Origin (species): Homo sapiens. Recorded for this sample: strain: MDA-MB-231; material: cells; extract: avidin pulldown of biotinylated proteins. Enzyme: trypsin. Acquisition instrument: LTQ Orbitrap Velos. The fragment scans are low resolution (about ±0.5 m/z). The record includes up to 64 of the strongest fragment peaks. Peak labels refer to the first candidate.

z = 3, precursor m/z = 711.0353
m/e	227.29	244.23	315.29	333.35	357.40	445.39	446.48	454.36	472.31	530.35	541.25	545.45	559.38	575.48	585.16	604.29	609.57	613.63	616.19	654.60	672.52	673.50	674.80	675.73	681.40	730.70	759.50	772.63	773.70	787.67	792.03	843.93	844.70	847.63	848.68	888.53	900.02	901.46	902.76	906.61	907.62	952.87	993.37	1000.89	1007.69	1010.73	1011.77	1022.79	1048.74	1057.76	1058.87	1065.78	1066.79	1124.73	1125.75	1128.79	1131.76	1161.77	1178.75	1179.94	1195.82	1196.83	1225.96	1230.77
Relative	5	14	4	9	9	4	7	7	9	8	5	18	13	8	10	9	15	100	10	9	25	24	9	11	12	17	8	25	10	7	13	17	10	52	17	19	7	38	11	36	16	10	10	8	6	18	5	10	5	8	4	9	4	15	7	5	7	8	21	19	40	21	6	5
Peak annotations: 333.35 [y2], 446.48 [y3], 545.45 [y4], 559.38 [b5], 613.63 [y11²⁺], 616.19 [b12²⁺], 672.52 [b6], 673.50 [y5], 730.70 [y13²⁺], 759.50 [b7], 772.63 [y6], 773.70 [y6 13C], 888.53 [b8-H2O], 900.02 [b17²⁺], 901.46 [y7], 906.61 [b8], 907.62 [b8 13C], 952.87 [y17²⁺], 993.37 [b18²⁺], 1007.69 [y18-H2O²⁺], 1057.76 [y9], 1058.87 [y9 13C], 1128.79 [y10], 1131.76 [b11], 1225.96 [y11], 1230.77 [b12]
Match: VQDSEISFPAGVEVQVLE(+57.02)K 0.70 / something else 0.30